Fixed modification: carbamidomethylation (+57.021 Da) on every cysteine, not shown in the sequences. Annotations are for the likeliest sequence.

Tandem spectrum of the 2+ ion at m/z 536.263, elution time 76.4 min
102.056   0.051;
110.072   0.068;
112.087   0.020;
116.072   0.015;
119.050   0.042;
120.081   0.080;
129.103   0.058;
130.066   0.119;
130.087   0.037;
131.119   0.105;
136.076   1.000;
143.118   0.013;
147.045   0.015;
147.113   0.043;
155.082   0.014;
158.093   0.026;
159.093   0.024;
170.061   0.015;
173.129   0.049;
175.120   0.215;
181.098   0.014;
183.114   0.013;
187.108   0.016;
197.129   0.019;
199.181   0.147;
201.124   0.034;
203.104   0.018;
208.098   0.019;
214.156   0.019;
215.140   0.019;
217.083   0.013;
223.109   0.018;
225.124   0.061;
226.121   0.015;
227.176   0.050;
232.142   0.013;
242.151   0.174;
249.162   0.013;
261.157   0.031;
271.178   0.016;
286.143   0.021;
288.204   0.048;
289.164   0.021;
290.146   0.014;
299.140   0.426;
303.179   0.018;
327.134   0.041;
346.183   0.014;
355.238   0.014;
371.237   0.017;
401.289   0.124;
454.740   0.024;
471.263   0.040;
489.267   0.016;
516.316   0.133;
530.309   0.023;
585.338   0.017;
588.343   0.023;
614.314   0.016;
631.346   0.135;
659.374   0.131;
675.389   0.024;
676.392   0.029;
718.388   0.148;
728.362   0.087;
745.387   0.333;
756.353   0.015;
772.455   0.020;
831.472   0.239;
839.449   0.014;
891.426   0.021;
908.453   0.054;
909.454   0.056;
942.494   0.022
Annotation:
m/z 175.120: y1
m/z 288.204: y2
m/z 401.289: y3
m/z 516.316: y4
m/z 631.346: y5
m/z 745.387: y6
m/z 908.453: y7
m/z 327.134: b2
m/z 158.093: y1-NH3
m/z 271.178: y2-NH3
m/z 614.314: y5-NH3
m/z 728.362: y6-NH3
m/z 891.426: y7-NH3
m/z 299.140: a2
m/z 199.181: internal LL-CO
m/z 227.176: internal LL
m/z 112.087: immonium R-NH3
m/z 136.076: immonium Y
m/z 909.454: y7 isotope
Proposed peptide: YYNN[Deamidated]DLLR
Estimated confidence: high
Modified residues: deamidation on N4
Explained intensity: 58%
Cleavages seen: 7 of 7
Source protein: Solute carrier organic anion transporter family member 2B1 (SLCO2B1, O94956)
Protein positions: 641-648
Species: Homo sapiens
Precursor neutral mass: 1070.511 Da
Order not fixed by the main ion series: none

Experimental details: In terms of species, the sample is from Homo sapiens. Protease for the digest: trypsin. Fragmentation method: HCD.